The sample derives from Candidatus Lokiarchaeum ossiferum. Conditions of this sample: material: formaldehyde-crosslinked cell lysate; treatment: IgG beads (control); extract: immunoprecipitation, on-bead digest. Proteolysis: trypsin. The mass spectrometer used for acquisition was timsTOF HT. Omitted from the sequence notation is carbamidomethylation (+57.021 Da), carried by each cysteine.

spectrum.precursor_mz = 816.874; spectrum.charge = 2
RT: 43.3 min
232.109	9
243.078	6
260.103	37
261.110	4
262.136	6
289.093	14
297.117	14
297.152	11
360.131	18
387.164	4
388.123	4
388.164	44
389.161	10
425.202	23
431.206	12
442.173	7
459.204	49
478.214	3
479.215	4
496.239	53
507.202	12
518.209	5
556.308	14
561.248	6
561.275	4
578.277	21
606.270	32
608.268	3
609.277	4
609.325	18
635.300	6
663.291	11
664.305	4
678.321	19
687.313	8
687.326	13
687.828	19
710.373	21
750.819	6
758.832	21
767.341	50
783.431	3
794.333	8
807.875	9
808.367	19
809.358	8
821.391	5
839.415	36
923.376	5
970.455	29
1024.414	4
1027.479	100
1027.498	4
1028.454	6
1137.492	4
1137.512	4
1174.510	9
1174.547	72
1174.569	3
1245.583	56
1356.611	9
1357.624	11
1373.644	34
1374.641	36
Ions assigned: y2 at 262.136, y3 at 425.202, y4 at 496.239, y5 at 609.325, y6 at 710.373, y7 at 839.415, y8 at 970.455, y9 at 1027.479, y10 at 1174.547, y11 at 1245.583, y12 at 1373.644, y12++ at 687.326, y13++ at 767.341, b2 at 260.103, b3 at 388.164, b4 at 459.204, b5 at 606.270, b6 at 663.291, b7 at 794.333, b8 at 923.376, b9 at 1024.414, b10 at 1137.512, y4-NH3 at 479.215, y12-NH3 at 1356.611, y12-H2O++ at 678.321, y13-NH3++ at 758.832, b4-NH3 at 442.173, a2 at 232.109, a4 at 431.206, a5 at 578.277, a6 at 635.300, precursor-H2O++ at 807.875, precursor-NH3++ at 808.367, CQA internal at 360.131, CQAF internal at 507.202, y12++ isotope at 687.828, y12-NH3 isotope at 1357.624, y12 isotope at 1374.641
Hits: {"VCQAFGMETIAYDK": "99%"}
Explained intensity: 85%; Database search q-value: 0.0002; Protein match: Glyoxylate reductase (NEF87_002044, A0ABY6HQJ2); Residues: 162-175; Protein's organism: Candidatus Lokiarchaeum